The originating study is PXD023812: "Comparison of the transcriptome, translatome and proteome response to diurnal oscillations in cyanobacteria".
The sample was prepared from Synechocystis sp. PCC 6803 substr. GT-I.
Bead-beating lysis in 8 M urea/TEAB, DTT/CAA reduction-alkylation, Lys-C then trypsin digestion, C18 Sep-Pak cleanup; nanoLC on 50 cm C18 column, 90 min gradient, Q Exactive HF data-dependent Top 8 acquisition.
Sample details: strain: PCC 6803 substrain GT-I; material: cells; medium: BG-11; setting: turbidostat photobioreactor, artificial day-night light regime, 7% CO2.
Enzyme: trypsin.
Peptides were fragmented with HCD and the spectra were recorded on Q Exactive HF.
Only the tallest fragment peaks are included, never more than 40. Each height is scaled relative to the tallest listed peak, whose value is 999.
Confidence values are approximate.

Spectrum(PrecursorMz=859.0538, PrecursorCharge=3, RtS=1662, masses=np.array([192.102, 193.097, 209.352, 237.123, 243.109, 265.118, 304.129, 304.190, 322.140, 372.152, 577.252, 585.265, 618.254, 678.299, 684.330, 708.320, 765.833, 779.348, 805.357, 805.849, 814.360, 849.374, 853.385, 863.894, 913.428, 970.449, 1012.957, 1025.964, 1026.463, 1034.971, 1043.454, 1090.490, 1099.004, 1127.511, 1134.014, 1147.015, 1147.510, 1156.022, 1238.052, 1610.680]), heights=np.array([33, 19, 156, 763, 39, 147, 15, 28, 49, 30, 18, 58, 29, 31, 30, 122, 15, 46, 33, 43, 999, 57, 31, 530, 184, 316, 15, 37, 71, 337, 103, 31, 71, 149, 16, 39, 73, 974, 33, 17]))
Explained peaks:
mz,ion
814.360,y13++
1156.022,y20++
237.123,a2
863.894,y14++
1034.971,y17++
970.449,y16++
913.428,y15++
1127.511,y19++
265.118,b2
708.320,y11++
1043.454,y8
1147.510,y20-NH3++
1099.004,y18++
1026.463,y17-NH3++
585.265,internal PDRTD
849.374,b8
322.140,b3
779.348,y6
805.849,y13-NH3++
243.109,internal NQ
1147.015,y20-H2O++
1025.964,y17-H2O++
805.357,y13-H2O++
678.299,y5
853.385,prec-NH3+++
1090.490,y18-NH3++
372.152,internal QEN
618.254,b6-H2O
577.252,y4
1610.680,y13-NH3
304.129,b3-H2O
765.833,y12++
What it could be:
1. TYGGQENVVPDRTDTYTTNQC[Carbamidomethyl]R 0.99
Elemental formula: C105H163N33O41S
Theoretical neutral mass: 2574.1405 Da
Precursor mass error: -0.4 ppm
Intensity explained: 94%
From protein: Sll0630 protein (sll0630, P74563)
Organism: Synechocystis sp.
Measured neutral mass: 2574.140 Da
Residues whose order the peaks leave open: T1-Y2, R12-D14, T15-Y16, N19-R22